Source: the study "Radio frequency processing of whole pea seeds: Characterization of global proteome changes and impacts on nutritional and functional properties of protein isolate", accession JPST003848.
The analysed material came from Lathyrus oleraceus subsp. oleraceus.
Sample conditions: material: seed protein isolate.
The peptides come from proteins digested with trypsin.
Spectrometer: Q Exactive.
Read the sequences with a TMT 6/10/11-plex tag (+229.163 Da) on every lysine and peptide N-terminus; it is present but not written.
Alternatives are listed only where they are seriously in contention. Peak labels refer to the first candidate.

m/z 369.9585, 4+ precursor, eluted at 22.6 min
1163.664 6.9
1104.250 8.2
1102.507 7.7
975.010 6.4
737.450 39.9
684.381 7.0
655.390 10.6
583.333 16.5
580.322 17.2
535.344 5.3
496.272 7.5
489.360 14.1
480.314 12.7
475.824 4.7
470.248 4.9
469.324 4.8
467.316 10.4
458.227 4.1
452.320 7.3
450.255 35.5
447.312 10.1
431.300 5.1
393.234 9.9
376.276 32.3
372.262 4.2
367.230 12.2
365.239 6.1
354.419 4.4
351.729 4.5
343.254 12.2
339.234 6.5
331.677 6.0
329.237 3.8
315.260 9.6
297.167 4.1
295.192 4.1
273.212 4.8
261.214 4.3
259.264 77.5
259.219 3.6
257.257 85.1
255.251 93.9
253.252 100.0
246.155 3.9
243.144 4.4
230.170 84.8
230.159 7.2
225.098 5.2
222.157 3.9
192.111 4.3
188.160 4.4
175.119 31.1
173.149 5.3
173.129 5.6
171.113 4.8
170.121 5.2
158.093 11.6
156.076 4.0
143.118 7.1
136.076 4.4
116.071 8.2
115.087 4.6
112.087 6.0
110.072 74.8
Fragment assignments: 110.072: H immonium, 112.087: R-NH3 immonium, 158.093: y1-NH3, 175.119: y1, 192.111: y3(2+), 230.170: cleaved tag, 246.155: y2, 297.167: b3(2+), 331.677: b4-H2O(2+), 339.234: a1, 367.230: b1, 470.248: y4, 496.272: b2, 583.333: y5, 684.381: y6
Interpretation: HEPSITLSHAR (0.99)
Mods: only the fixed ones
Molecular formula: C61[13C]4H106N19[15N]O19
Calculated mass: 1475.8048 Da
Intensity explained: 27%
Bonds covered: 9 of 10
Stretches of unproven order: S4-I5